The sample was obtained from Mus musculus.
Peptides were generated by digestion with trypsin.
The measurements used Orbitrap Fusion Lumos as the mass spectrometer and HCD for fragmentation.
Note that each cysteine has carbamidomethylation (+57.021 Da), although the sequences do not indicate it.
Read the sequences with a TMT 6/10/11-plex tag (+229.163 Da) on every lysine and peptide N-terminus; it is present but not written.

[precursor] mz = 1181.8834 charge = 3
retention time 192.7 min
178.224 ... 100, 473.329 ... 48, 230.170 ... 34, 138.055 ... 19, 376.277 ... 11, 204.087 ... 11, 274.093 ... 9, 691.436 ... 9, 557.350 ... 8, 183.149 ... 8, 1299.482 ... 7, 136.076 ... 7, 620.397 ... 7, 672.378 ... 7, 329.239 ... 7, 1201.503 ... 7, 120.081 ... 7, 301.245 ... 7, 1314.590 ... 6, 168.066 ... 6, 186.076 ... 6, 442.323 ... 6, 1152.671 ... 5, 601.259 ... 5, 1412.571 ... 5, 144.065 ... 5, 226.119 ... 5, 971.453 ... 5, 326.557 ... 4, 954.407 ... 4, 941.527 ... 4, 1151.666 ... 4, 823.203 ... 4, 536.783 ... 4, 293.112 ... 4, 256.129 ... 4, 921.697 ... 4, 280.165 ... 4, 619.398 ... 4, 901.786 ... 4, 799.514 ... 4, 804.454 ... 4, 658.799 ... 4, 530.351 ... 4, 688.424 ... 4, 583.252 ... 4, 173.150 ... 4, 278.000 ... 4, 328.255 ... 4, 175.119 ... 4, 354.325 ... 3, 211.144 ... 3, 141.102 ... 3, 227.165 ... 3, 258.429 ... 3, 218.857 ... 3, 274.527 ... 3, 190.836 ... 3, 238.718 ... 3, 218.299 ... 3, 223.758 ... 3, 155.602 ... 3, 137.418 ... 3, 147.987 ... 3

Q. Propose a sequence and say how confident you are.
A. VLDDS[+79.9663]DDDDLSSDAGSLYEAPLSYAFPK
Confidence: 99%

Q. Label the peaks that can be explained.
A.
| m/z | ion |
|---|---|
| 473.329 | y2 |
| 230.170 | whole tag |
| 376.277 | y1 |
| 691.436 | y4 |
| 557.350 | b3 |
| 1299.482 | b9 |
| 136.076 | Imm-Y |
| 620.397 | y3 |
| 672.378 | b4 |
| 329.239 | b1 |
| 1201.503 | b9-H3PO4 |
| 120.081 | Imm-F |
| 301.245 | a1 |
| 1314.590 | b10-H3PO4 |
| 442.323 | b2 |
| 1152.671 | y8+i |
| 1412.571 | b10 |
| 971.453 | b7-H3PO4 |
| 954.407 | b6 |
| 941.527 | y6 |
| 1151.666 | y8 |

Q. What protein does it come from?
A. Cingulin-like protein 1 (Cgnl1, Q6AW69), residues 1262 to 1289.